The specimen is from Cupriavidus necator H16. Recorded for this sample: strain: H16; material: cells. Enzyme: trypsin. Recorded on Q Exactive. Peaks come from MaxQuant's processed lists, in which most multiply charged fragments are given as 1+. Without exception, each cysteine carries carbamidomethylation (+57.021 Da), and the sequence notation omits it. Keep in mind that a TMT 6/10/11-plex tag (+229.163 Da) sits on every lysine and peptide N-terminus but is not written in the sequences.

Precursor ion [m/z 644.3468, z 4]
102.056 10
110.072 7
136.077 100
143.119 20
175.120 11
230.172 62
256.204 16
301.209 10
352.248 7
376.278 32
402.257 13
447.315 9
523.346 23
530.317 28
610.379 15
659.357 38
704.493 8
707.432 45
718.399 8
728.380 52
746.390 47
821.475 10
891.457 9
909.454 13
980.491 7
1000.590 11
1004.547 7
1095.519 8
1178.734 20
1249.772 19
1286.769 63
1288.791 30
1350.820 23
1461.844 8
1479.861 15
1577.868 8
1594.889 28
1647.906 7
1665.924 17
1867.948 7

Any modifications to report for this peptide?
The answer is no.

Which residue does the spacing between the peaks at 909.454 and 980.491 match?
Observed 71.037, residue mass 71.037, matched to alanine (A).

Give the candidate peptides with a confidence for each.
ATQESYADETAKNPSFK
Assignment confidence: 99%

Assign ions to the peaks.
102.056 = imm E, 136.077 = imm Y, 230.172 = whole tag, 301.209 = b1, 376.278 = y1, 402.257 = b2, 523.346 = y2, 530.317 = b3, 610.379 = y3, 659.357 = b4, 707.432 = y4, 718.399 = a5, 728.380 = b5-H2O, 746.390 = b5, 821.475 = y5, 909.454 = b6, 980.491 = b7, 1095.519 = b8, 1178.734 = y6, 1249.772 = y7, 1350.820 = y8, 1461.844 = y9-H2O, 1479.861 = y9, 1577.868 = y10-NH3, 1594.889 = y10, 1647.906 = y11-H2O, 1665.924 = y11, 1867.948 = b13

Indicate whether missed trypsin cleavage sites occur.
After K12; 1 in total.

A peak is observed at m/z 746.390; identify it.
m/z 746.390, ion b5, the first 5 residues (ATQES), charge 1+.

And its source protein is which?
ABC transporter substrate-binding protein (H16_A3688, Q0K5H6), residues 329 to 345.